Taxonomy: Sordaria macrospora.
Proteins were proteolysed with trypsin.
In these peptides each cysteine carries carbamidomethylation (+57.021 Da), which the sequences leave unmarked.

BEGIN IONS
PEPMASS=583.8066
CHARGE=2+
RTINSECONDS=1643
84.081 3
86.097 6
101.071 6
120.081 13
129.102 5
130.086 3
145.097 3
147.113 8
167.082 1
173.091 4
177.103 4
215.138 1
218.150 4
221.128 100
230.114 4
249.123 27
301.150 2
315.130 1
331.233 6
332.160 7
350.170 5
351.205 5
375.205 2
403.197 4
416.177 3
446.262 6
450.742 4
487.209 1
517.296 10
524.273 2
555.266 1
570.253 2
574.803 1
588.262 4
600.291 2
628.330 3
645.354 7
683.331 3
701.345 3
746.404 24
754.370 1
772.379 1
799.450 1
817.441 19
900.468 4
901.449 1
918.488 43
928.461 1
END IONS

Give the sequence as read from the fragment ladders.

Neutral mass 1165.599 Da (precursor m/z 583.8066, 2+).

Series: y; read from: C-terminus; start: water plus a proton (19.018):
y1 147.113: +128.095 = K
y2 218.150: +71.037 = A
y3 331.233: +113.083 = L/I
y4 446.262: +115.029 = D
y5 517.296: +71.034 = A
y6 645.354: +128.058 = Q
y7 746.404: +101.050 = T
y8 817.441: +71.037 = A
y9 918.488: +101.047 = T
MH+ minus the last y ion: 248.12 = a mass that would fit F + T

Beginning at a proton (1.007), read the b ions from the N-terminus:
b2 249.123: +248.116 = a mass that would fit F + T
b3 350.170: +101.047 = T

The steps fix {248.116}TATQADLAK, where a mass stands for residues that they leave open. Mass does not tell L from I, so L stands for either.

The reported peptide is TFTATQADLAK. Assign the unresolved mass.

248.116 Da is TF, whose residues add up to 248.116.
The whole peptide comes to 1165.598 Da, against 1165.599 measured.

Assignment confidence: 99%
Fragment ions: 84.08 = Imm-K-NH3; 86.10 = Imm-L/I; 101.07 = Imm-Q; 120.08 = Imm-F; 129.10 = y1-H2O; 130.09 = y1-NH3; 145.10 = internal TA-CO; 147.11 = y1; 173.09 = internal TA; 218.15 = y2; 221.13 = a2; 230.11 = internal TQ; 249.12 = b2; 301.15 = internal ATQ; 315.13 = internal QAD; 331.23 = y3; 332.16 = b3-H2O; 350.17 = b3; 403.20 = b4-H2O; 416.18 = internal TQAD; 446.26 = y4; 450.74 = y9-H2O 2+; 517.30 = y5; 524.27 = y10-H2O 2+; 574.80 = parent-H2O 2+; 628.33 = y6-NH3; 645.35 = y6; 746.40 = y7; 817.44 = y8; 900.47 = y9-H2O; 918.49 = y9